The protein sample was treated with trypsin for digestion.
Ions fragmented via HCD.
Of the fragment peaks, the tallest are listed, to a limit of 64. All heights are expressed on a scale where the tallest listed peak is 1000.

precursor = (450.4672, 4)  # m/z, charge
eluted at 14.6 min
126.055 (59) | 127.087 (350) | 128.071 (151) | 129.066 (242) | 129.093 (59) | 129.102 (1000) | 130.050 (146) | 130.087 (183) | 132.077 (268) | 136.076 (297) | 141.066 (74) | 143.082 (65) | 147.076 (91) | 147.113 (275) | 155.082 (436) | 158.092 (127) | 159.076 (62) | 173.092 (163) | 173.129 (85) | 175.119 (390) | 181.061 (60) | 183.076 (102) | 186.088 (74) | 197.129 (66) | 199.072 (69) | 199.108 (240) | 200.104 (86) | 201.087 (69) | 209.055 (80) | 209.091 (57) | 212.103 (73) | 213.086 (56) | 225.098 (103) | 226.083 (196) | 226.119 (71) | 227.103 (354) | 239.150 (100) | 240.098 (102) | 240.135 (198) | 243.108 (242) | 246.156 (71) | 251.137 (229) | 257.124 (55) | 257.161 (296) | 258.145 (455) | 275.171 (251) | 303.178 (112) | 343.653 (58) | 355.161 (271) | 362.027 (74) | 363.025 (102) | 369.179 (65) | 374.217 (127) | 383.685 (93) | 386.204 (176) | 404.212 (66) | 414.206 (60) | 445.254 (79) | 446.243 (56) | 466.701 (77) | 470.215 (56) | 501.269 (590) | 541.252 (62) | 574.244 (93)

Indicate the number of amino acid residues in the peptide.
The peptide has 15 residues.

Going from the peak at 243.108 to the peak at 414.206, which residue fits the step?
The gap is 171.098, which matches lysine (K) with carbamylation, residue mass 171.101.

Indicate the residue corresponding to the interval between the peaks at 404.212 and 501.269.
Difference 97.057, in line with proline (P) (residue mass 97.053).

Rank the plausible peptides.
#1 NQK[+43.0058]QSHFANAEPEQK, 0.85

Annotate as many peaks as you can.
[(129.102, "y1-H2O"), (501.269, "y4"), (258.145, "y2-NH3"), (257.161, "y2-H2O"), (147.113, "y1"), (355.161, "internal-PEQ"), (275.171, "y2"), (243.108, "b2"), (251.137, "y4^2"), (226.083, "b2-NH3"), (130.087, "y1-NH3"), (386.204, "y3-H2O"), (225.098, "b2-H2O"), (383.685, "b6^2"), (404.212, "y3"), (541.252, "b9-NH3^2"), (414.206, "b3"), (470.215, "internal-HFAN"), (257.124, "internal-ANA")]

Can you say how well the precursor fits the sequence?
+0.1 ppm, based on a calculated m/z of 450.4671.